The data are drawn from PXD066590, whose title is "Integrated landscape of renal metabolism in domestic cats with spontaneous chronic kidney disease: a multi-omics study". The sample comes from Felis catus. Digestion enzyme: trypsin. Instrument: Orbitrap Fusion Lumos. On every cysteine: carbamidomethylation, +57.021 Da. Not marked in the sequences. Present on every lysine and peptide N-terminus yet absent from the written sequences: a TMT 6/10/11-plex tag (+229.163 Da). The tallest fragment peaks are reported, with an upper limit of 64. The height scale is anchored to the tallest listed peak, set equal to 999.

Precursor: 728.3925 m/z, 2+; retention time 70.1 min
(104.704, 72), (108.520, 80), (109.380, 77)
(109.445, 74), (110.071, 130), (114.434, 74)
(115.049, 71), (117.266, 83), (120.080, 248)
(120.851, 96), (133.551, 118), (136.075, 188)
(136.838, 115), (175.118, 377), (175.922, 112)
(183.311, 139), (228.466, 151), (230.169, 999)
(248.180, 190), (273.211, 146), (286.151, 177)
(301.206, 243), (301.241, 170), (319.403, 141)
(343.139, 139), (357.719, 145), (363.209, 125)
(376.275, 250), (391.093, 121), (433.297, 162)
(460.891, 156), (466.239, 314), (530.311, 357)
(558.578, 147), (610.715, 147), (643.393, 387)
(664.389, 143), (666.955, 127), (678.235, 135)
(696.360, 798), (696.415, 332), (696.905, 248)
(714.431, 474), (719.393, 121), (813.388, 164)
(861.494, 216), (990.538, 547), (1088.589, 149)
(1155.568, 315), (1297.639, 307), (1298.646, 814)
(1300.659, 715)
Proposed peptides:
- ATQLAFEYQR [0.99]
Modified residues: only the fixed ones; Formula: C63[13C]4H103N16[15N]O19; Calculated mass: 1454.7721 Da; Error: -1.1 ppm; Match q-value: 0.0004; Protein match: 2-oxoadipate dehydrogenase complex component E1 (DHTKD1, A0ABI7Y358); Location: 409-418; Precursor neutral mass: 1454.770 Da
Ion assignments:
F immonium 120.080
Y immonium 136.075
y1+ 175.118
tag ion 230.169
a1+ 273.211
y2-NH3+ 286.151
b1+ 301.206
y3+ 466.239
b3+ 530.311
b4+ 643.393
b5-H2O+ 696.415
b5+ 714.431
prec-H2O++ 719.393
y6+ 813.388
b6+ 861.494
b7+ 990.538
y9+ 1155.568